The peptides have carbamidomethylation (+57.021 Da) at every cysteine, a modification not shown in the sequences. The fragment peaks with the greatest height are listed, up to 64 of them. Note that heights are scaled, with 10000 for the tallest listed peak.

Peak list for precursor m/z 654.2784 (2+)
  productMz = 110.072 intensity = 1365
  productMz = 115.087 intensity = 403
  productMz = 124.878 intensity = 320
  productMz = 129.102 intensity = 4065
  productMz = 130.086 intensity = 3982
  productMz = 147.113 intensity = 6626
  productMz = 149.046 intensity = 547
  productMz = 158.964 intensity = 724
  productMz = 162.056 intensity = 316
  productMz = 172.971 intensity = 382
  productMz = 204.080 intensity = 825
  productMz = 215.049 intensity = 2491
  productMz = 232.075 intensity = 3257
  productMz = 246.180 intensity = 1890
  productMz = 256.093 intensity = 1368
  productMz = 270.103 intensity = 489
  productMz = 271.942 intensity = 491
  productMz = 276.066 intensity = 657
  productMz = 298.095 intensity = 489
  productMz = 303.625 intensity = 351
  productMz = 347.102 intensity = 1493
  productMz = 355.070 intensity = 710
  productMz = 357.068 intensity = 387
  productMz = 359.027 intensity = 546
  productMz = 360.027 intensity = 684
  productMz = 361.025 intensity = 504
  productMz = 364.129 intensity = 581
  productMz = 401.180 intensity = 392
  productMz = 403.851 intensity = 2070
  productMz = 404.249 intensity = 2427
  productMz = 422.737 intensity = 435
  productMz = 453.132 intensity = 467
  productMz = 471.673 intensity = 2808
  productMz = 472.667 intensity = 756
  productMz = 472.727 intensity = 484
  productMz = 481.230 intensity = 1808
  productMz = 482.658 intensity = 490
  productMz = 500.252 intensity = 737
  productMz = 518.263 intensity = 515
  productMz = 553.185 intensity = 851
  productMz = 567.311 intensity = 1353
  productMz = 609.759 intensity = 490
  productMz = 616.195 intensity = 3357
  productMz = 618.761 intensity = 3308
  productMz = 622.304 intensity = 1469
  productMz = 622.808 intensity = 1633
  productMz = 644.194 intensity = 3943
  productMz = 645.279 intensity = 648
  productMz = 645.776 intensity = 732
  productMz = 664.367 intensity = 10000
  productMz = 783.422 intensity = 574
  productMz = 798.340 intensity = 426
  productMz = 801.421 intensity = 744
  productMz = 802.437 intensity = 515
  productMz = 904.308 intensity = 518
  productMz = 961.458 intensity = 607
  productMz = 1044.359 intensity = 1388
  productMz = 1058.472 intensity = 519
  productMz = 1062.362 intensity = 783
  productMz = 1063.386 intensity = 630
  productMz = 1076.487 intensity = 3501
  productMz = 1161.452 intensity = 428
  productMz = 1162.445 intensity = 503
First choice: ACDCHPYGTVK 99%
Chemical formula: C54H82N16O18S2; Mass error: -0.9 ppm; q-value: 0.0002; From protein: Laminin subunit gamma 1 (LAMC1, A0ABI7WDT1); Residues: 849-859; Observed mass: 1306.542 Da; Residues whose order the peaks leave open: G8-T9
Peak identities: 664.367 = y(6), 147.113 = y(1), 129.102 = y(1)-H2O, 130.086 = y(1)-NH3, 644.194 = b(5), 1076.487 = y(9), 616.195 = a(5), 618.761 = y(10)++, 232.075 = b(2), 404.249 = y(4), 246.180 = y(2), 481.230 = y(8)++, 347.102 = b(3), 1044.359 = b(9)-H2O, 110.072 = imm H, 567.311 = y(5), 204.080 = a(2), 1062.362 = b(9), 801.421 = y(7), 645.776 = precursor-NH3++, 276.066 = int(CD), 645.279 = precursor-H2O++, 961.458 = y(8), 783.422 = y(7)-H2O, 1058.472 = y(9)-H2O, 904.308 = b(7), 518.263 = int(PYGTV), 1162.445 = b(10) isotope, 609.759 = y(10)-H2O++, 270.103 = int(CH-CO), 298.095 = int(CH), 1161.452 = b(10)

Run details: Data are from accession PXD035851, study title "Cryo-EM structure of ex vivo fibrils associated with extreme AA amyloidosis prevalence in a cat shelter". Species sampled: Felis catus. The sample: strain: domestic short hair; material: kidney; health: AA amyloidosis with renal failure; setting: animal shelter. The digest was prepared with trypsin. The instrument in this experiment was Q Exactive; ions were fragmented by HCD.